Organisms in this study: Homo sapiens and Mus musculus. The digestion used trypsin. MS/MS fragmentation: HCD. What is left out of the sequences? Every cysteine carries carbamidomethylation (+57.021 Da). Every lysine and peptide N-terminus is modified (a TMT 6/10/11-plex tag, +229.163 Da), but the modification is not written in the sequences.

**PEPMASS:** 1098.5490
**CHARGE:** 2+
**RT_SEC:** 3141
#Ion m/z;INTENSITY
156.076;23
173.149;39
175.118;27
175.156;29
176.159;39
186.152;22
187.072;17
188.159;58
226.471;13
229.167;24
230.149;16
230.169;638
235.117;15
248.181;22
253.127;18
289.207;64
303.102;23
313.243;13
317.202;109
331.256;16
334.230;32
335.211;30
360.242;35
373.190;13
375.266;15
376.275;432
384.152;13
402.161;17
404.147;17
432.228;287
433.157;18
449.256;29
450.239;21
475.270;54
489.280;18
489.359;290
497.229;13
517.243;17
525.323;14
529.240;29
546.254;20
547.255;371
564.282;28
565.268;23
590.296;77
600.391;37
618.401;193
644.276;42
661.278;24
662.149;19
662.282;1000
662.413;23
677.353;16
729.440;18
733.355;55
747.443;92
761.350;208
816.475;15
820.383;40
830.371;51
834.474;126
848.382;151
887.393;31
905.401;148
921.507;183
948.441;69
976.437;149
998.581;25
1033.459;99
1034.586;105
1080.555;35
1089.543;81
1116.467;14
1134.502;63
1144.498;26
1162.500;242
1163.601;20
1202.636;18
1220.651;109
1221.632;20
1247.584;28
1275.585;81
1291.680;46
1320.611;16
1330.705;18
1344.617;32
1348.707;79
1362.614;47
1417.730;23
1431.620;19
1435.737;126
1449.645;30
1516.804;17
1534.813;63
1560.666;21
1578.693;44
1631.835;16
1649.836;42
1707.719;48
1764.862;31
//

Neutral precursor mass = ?
2195.083 Da = 2 × (m/z − 1.00728).

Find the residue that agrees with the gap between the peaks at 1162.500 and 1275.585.
The match is leucine or isoleucine (L/I): gap 113.085, residue mass 113.084.

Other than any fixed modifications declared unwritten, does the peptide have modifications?
No, there is none to report.

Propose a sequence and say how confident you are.
SDDDVSGAGELSSEELK
Estimated confidence: 0.99
Could also be: none

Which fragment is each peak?
y1 376.28 | y2 489.36 | y3 618.40 | y4 747.44 | y5 834.47 | y6 921.51 | y7 1034.59 | y9 1220.65 | y10 1291.68 | y11 1348.71 | y12 1435.74 | y13 1534.81 | y14 1649.84 | y15 1764.86 | b1 317.20 | b2 432.23 | b3 547.26 | b4 662.28 | b5 761.35 | b6 848.38 | b7 905.40 | b8 976.44 | b9 1033.46 | b10 1162.50 | b11 1275.59 | b12 1362.61 | b13 1449.65 | b14 1578.69 | b15 1707.72 | y3-H2O 600.39 | y4-H2O 729.44 | y9-H2O 1202.64 | y11-H2O 1330.71 | y12-H2O 1417.73 | y13-H2O 1516.80 | y14-H2O 1631.84 | b3-H2O 529.24 | b4-H2O 644.28 | b6-H2O 830.37 | b7-H2O 887.39 | b10-H2O 1144.50 | b12-H2O 1344.62 | b13-H2O 1431.62 | b14-H2O 1560.67 | a1 289.21 | a5 733.36 | a6 820.38 | a8 948.44 | a10 1134.50 | a11 1247.58 | p-H2O 2+ 1089.54 | GE internal 187.07 | SSEE internal 433.16 | intact tag 230.17

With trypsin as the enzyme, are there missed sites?
There are none.

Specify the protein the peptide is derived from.
DNA replication licensing factor MCM7 (Mcm7, Q61881, Mus musculus), residues 309 to 325.